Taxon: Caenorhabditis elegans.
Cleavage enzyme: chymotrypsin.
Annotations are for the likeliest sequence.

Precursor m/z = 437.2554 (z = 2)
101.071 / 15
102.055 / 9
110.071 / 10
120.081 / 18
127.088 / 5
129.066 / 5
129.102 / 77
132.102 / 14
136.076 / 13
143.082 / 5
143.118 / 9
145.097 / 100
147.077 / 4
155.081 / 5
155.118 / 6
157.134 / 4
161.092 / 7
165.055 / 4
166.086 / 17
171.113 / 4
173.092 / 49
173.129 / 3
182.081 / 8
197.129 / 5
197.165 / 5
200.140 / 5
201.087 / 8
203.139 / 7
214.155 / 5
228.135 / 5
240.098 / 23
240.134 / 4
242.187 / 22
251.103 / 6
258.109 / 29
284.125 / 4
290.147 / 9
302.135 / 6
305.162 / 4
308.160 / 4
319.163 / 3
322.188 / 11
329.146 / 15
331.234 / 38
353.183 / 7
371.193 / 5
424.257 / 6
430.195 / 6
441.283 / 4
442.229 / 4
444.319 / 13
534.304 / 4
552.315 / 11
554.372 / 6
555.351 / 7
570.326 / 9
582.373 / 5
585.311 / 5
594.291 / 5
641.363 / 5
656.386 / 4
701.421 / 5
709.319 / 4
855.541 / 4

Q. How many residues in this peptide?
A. 8 residues in total.

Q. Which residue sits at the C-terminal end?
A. L/I, that is, leucine or isoleucine.

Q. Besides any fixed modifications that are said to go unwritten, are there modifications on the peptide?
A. None.

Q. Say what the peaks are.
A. imm(Q) at 101.071; imm(E) at 102.055; y1+ at 132.102; a2+ at 145.097; b2-H2O+ at 155.081; b2+ at 173.092; y2+ at 203.139; b3-H2O+ at 284.125; b3+ at 302.135; int. AEQ at 329.146; y3+ at 331.234; int. EQI-H2O at 353.183; int. EQI at 371.193; b4+ at 430.195; int. QIKA at 441.283; int. AEQI at 442.229; y4+ at 444.319; y5-NH3+ at 555.351; y6+ at 701.421

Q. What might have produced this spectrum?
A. TAEQIKAL - firm